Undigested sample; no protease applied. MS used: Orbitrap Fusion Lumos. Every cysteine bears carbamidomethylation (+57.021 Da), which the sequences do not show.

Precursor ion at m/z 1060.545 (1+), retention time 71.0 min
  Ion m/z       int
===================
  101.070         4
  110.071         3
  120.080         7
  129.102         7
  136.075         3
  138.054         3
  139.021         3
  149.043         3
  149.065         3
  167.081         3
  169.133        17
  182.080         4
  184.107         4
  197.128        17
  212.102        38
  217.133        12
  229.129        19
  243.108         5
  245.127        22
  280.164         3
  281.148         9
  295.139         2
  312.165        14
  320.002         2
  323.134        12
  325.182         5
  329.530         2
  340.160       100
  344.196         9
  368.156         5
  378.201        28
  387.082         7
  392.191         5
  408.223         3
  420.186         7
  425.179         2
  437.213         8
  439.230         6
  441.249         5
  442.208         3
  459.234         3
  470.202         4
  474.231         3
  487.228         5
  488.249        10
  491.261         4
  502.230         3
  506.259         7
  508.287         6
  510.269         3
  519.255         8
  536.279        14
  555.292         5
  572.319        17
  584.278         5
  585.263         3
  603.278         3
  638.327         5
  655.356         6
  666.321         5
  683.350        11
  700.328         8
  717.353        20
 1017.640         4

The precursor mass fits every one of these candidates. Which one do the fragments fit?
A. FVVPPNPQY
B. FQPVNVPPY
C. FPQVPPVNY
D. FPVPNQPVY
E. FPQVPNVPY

FPVPNQPVY, choice D. Count the b and y ions that match: 1 for A, 1 for B, 2 for C, 10 for D and 4 for E.

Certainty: 0.99
Identified fragments: 101.070 Q immonium, 120.080 F immonium, 136.075 Y immonium, 182.080 y1, 217.133 a2, 245.127 b2, 281.148 y2, 340.160 internal PNQ, 344.196 b3, 378.201 y3, 408.223 internal PVPN, 437.213 internal PNQP, 439.230 internal VPNQ, 441.249 b4, 488.249 y4-H2O, 506.259 y4, 536.279 internal PVPNQ, 555.292 b5, 603.278 y5-NH3, 655.356 a6, 666.321 b6-NH3, 683.350 b6, 700.328 y6-NH3, 717.353 y6